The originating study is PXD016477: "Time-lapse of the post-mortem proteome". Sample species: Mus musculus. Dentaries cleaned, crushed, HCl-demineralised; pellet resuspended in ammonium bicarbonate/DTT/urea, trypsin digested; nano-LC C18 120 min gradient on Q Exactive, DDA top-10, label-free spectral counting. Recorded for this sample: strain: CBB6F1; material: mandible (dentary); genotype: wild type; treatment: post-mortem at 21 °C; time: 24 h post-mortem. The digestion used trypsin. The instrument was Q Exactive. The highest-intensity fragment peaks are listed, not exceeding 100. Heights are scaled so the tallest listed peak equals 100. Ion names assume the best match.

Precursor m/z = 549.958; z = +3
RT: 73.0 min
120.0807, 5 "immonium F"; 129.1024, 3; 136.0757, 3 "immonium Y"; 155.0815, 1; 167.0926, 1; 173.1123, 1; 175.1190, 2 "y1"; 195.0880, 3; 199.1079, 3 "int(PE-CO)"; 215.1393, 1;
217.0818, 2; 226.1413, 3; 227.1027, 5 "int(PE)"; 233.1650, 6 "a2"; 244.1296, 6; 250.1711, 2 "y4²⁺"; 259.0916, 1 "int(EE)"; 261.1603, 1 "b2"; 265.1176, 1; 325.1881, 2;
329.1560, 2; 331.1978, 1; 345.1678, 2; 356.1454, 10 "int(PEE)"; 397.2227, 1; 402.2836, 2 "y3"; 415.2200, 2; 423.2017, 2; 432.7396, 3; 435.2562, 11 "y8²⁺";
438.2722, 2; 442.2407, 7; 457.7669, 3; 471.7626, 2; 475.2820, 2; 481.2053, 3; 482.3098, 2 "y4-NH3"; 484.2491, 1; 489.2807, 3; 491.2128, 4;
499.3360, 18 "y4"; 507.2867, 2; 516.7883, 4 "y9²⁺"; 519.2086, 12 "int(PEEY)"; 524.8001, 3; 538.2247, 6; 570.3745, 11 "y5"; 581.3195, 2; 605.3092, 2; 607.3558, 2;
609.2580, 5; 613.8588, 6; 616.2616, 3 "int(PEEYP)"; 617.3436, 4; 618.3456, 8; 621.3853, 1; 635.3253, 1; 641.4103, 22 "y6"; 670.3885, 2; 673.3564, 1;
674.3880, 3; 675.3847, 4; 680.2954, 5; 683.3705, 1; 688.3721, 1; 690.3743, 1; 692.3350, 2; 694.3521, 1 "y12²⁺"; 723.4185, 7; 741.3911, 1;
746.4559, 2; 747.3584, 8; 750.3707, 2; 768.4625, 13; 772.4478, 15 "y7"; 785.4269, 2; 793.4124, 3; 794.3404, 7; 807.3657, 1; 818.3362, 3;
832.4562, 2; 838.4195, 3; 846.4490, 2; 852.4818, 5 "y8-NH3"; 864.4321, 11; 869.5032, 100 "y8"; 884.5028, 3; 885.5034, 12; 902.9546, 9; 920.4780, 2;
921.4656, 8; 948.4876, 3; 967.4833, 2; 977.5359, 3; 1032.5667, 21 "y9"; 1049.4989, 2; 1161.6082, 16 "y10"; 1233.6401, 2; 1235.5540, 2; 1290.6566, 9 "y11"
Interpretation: FLPEEYPMAAPKVR
Conf.: very high, 99%
Modifications: none
Chemical formula: C77H118N18O20S
Calculated monoisotopic mass: 1646.8490 Da
Intensity explained: 54%
From protein: Ubiquitin-conjugating enzyme E2 N (Ube2n, P61089)
Taxon: Mus musculus
Precursor neutral mass: 1646.852 Da
Peptide ends: one end was not made by the enzyme
Order taken from the database: F1-L2, K12-V13